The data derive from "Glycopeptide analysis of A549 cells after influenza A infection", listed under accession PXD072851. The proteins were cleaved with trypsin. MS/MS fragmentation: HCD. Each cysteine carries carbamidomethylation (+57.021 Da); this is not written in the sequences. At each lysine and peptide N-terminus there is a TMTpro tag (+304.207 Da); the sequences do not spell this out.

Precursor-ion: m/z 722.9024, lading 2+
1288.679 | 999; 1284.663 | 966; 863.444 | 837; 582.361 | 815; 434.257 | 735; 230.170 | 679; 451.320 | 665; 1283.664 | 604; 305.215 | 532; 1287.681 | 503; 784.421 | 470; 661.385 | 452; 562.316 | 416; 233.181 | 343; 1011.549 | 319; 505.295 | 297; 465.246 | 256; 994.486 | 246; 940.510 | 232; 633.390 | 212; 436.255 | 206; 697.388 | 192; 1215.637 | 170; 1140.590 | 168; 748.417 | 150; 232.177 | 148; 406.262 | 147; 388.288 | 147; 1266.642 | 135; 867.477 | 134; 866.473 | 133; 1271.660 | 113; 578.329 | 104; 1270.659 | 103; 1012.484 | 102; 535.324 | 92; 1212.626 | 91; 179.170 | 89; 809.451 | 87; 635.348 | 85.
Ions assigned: 863.444: b6; 582.361: y2; 434.257: b1; 451.320: y1; 305.215: tag ion; 784.421: y4; 661.385: b4; 562.316: b3; 1011.549: y7; 505.295: b2; 994.486: b7; 940.510: y6; 633.390: a4; 697.388: y3; 748.417: b5; 406.262: a1
Putative peptide: EAGVSDMK
Confidence in the match: 99%
Formula: C49[13C]14H107N11[15N]4O20S
Calculated monoisotopic mass: 1443.7889 Da
Precursor mass error: +1.0 ppm
Share of listed intensity explained: 51%
Bond coverage: 7 of 7
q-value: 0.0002
From protein: Podocalyxin (PODXL, O00592)
Protein positions: 437-444
Stretches of unproven order: none